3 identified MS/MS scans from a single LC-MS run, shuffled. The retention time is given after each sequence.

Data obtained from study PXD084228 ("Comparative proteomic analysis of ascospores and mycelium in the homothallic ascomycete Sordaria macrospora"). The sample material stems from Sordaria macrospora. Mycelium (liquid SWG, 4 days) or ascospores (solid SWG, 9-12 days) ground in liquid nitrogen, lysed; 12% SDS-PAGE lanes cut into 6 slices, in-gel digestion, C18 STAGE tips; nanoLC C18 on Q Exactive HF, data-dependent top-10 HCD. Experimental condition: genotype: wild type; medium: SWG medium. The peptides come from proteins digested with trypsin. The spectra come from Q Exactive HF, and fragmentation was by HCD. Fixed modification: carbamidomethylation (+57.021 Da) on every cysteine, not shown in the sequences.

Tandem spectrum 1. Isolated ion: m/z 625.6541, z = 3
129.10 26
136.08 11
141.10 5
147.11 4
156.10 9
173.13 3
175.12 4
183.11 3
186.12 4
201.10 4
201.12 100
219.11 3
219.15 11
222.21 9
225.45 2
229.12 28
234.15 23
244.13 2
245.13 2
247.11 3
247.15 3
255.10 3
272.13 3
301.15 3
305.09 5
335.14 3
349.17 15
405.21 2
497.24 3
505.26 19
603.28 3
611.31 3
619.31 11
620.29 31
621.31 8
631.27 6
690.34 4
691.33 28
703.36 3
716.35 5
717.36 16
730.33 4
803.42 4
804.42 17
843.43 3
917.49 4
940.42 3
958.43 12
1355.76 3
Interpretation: DIVDGKDSQILAN[+0.9840]GVDSK (fairly confident, 95%)
Identified fragments:
147.11	y1+
234.15	y2+
349.17	y3+
505.26	y5+
620.29	y6+
691.33	y7+
804.42	y8+
917.49	y9+
229.12	b2+
958.43	b9+
129.10	y1-H2O+
244.13	y5-H2O++
611.31	b6-NH3+
201.12	a2+
186.12	internal GK
272.13	internal VDG
301.15	internal DGK
RT: 37.9 min

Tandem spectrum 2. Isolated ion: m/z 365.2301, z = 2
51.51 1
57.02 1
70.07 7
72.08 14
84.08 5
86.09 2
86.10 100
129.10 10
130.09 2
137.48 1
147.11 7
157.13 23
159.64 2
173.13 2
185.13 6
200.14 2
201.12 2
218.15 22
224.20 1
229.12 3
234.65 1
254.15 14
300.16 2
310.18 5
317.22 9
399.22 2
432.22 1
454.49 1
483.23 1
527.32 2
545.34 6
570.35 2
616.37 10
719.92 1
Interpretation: LAS[+27.9949]IVAK (fairly confident, 90%)
Identified fragments:
147.11	y1+
218.15	y2+
317.22	y3+
545.34	y5+
616.37	y6+
185.13	b2+
300.16	b3+
129.10	y1-H2O+
130.09	y1-NH3+
200.14	y2-H2O+
201.12	y2-NH3+
527.32	y5-H2O+
157.13	a2+
229.12	internal S[+27.9949]I
399.22	internal AS[+27.9949]IV
72.08	Imm-V
84.08	Imm-K-NH3
86.10	Imm-L/I
RT: 18.3 min

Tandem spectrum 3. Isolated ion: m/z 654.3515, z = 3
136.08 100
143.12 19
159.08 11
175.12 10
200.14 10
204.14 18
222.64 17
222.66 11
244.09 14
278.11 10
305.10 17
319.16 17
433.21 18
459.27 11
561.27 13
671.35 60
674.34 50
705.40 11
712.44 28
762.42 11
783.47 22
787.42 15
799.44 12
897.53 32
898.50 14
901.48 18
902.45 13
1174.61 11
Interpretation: KLALASGAANYNILQNN[+0.9840]GK (confident, 98%)
Identified fragments:
204.14	y2+
319.16	y3+
433.21	y4+
561.27	y5+
674.34	y6+
787.42	y7+
901.48	y8+
712.44	b8+
783.47	b9+
897.53	b10+
1174.61	b12+
159.08	internal AS
278.11	internal NY
136.08	Imm-Y
RT: 47.1 min